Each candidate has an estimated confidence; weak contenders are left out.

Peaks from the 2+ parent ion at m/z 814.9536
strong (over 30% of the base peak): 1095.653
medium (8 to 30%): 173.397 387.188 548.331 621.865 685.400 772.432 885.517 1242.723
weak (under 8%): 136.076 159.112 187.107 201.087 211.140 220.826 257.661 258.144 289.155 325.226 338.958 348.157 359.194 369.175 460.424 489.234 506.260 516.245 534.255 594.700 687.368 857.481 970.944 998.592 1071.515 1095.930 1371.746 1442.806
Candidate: SVAEFPLLSPSVGGIR
Match confidence: near certain
Elemental formula: C74H121N19O22; Monoisotopic mass: 1627.8934 Da; Precursor error: -0.4 ppm; Share of listed intensity explained: 85%; Protein: Anaerobic glycerol-3-phosphate dehydrogenase subunit B (glpB, A0A0D8FSA9); Protein positions: 224-239; Species: Ferrimicrobium acidiphilum; Observed mass: 1627.893 Da
Explained peaks: [(1095.653, "y11"), (772.432, "y8"), (685.400, "y7"), (1242.723, "y12"), (548.331, "y11++"), (885.517, "y9"), (621.865, "y12++"), (387.188, "b4"), (998.592, "y10"), (348.157, "int AEF"), (534.255, "b5"), (187.107, "b2"), (506.260, "a5"), (369.175, "b4-H2O"), (516.245, "b5-H2O"), (201.087, "int AE"), (258.144, "b3"), (359.194, "a4"), (1442.806, "y14"), (159.112, "a2"), (857.481, "b8")]

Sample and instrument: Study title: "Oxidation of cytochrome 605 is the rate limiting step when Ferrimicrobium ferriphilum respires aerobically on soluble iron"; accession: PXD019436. The sample originates from Ferrimicrobium acidiphilum DSM 19497. Conditions of this sample: run type: fraction series; strain: DSM 19497; material: cells; fraction: basic reverse phase fraction 02. For digestion, trypsin was used. Tandem mass spectra were obtained on Orbitrap Fusion by means of HCD fragmentation.